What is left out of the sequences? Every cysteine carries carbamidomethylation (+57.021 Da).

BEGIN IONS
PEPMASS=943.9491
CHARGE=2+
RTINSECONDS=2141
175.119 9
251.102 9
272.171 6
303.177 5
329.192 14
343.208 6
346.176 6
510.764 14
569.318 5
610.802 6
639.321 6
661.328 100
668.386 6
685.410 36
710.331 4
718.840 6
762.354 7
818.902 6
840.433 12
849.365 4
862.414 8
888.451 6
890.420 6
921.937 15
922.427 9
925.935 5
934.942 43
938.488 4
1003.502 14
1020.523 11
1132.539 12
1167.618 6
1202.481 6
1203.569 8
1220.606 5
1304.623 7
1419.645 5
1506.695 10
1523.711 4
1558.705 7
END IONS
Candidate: YSISDTAEYGDVTRGPR - confident
PTMs: none
Mass error: +1.6 ppm
Intensity explained: 85%
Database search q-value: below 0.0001
Taxon: Frankia alni
Residues whose order the peaks leave open: A7-E8, Y9-D11, V12-R14
Interpreted peaks:
| m/z | ion |
|---|---|
| 175.119 | y1 +R |
| 272.171 | y2 +P |
| 329.192 | y3 +G |
| 685.410 | y6 +VTR |
| 1020.523 | y9 +YGD |
| 510.764 | y9++ |
| 1220.606 | y11 +AE |
| 610.802 | y11++ |
| 661.328 | y12++ +T |
| 718.840 | y13++ +D |
| 1523.711 | y14 +S |
| 762.354 | y14++ |
| 818.902 | y15++ +I |
| 862.414 | y16++ +S |
| 251.102 | b2 +YS |
| 1202.481 | b11 |
| 1558.705 | b14 +VTR |
| 569.318 | y5-NH3 |
| 668.386 | y6-NH3 |
| 840.433 | y8-NH3 |
| 1003.502 | y9-NH3 |
| 1132.539 | y10-NH3 |
| 1203.569 | y11-NH3 |
| 1304.623 | y12-NH3 |
| 1419.645 | y13-NH3 |
| 710.331 | y13-NH3++ |
| 1506.695 | y14-NH3 |
| 346.176 | b3-H2O |
| 849.365 | b8-H2O |
| 934.942 | p-H2O++ |

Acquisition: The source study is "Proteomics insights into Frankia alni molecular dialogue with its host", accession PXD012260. Source organism: Frankia alni ACN14a. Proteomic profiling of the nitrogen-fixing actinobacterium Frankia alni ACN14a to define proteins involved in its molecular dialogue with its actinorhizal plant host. Recorded for this sample: strain: ACN14a. Proteins were digested with trypsin. Spectra were acquired on Q Exactive.